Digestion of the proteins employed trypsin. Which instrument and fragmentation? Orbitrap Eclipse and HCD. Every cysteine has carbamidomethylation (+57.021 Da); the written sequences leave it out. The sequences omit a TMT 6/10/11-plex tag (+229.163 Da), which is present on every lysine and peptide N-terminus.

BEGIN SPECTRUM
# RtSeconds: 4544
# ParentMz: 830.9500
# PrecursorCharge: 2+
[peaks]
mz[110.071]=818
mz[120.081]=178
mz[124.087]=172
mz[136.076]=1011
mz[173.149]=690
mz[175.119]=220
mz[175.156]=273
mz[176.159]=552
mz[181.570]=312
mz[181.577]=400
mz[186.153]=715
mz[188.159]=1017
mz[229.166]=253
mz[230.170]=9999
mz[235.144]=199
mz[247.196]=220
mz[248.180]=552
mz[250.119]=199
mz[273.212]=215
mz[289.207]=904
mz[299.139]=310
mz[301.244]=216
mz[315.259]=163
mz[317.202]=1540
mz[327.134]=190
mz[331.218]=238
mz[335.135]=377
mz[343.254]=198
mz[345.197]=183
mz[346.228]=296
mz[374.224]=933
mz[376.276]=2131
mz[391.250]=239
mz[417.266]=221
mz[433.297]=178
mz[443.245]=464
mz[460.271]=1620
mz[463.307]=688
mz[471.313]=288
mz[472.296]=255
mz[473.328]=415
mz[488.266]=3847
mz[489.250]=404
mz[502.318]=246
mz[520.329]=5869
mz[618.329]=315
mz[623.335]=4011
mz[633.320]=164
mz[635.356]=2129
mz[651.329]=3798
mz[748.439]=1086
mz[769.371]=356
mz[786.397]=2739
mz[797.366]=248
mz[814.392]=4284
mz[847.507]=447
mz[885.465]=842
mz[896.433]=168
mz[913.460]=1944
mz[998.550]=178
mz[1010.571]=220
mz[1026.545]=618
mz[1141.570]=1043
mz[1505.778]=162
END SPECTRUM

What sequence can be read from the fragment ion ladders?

Neutral precursor mass: 1659.885 Da, from m/z 830.9500 at charge 2+.

y series | from C-terminus | start H2O + H+ (19.018):
y1 376.276: +357.258 = K(+229.16)
y2 463.307: +87.031 = S
y3 520.329: +57.022 = G
y4 635.356: +115.027 = a gap consistent with D
y5 748.439: +113.083 = L/I
y6 847.507: +99.068 = V
y7 1010.571: +163.064 = Y
Last y ion to MH+: 650.32 = residues not identified by this step

Series: b; read from: N-terminus; start: a proton (1.007):
b1 317.202: +316.195 = S with the terminal +229.16
b2 374.224: +57.022 = G
b3 488.266: +114.042 = N
b4 651.329: +163.063 = Y
b5 814.392: +163.063 = Y
b6 913.460: +99.068 = V
b7 1026.545: +113.085 = L/I
b8 1141.570: +115.025 = a gap consistent with D
Gap from the last b ion to MH+ - H2O: 501.31 = residues not identified by this step

These singly charged ions give only part of the sequence: SGNYYVL(115.025 Da)GSK. I and L are not distinguished.

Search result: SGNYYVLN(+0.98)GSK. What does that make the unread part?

Gap 115.025 -> N(+0.98) (115.027)
Peptide mass: 1659.887 Da (calculated).

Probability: 99%
Peaks accounted for:
* 376.276 = y1
* 463.307 = y2
* 520.329 = y3
* 635.356 = y4
* 748.439 = y5
* 847.507 = y6
* 1010.571 = y7
* 317.202 = b1
* 374.224 = b2
* 488.266 = b3
* 651.329 = b4
* 814.392 = b5
* 913.460 = b6
* 1026.545 = b7
* 1141.570 = b8
* 502.318 = y3-H2O
* 618.329 = y4-NH3
* 633.320 = b4-H2O
* 797.366 = b5-NH3
* 896.433 = b6-NH3
* 289.207 = a1
* 346.228 = a2
* 460.271 = a3
* 623.335 = a4
* 786.397 = a5
* 885.465 = a6
* 998.550 = a7
* 299.139 = int YY-CO
* 327.134 = int YY
* 335.135 = int GNY
* 136.076 = Imm-Y
* 230.170 = whole tag